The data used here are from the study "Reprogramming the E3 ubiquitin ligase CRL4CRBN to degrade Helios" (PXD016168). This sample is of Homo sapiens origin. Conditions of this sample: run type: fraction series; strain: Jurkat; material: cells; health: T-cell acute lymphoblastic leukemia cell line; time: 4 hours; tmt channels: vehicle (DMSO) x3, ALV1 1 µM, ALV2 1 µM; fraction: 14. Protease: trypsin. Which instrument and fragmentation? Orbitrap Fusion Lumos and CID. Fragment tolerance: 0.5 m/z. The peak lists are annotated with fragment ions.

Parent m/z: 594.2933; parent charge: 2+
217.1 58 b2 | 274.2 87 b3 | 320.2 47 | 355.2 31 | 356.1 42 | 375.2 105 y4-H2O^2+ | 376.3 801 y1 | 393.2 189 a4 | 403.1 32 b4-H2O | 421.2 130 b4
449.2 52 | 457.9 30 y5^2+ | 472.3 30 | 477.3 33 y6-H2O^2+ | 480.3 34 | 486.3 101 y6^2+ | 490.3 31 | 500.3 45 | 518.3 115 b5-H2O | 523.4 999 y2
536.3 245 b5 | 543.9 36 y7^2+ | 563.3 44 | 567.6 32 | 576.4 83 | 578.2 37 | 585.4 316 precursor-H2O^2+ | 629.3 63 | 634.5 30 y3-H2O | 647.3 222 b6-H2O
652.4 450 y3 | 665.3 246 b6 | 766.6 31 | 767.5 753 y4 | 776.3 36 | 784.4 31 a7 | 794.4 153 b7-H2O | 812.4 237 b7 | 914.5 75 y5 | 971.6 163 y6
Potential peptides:
1. TDGFDEFK(tmt) (almost certain, 99%)
Calculated monoisotopic mass: 1186.5709 Da
Bond coverage: 7 of 7
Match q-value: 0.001
Protein's organism: Homo sapiens
Neutral mass: 1186.572 Da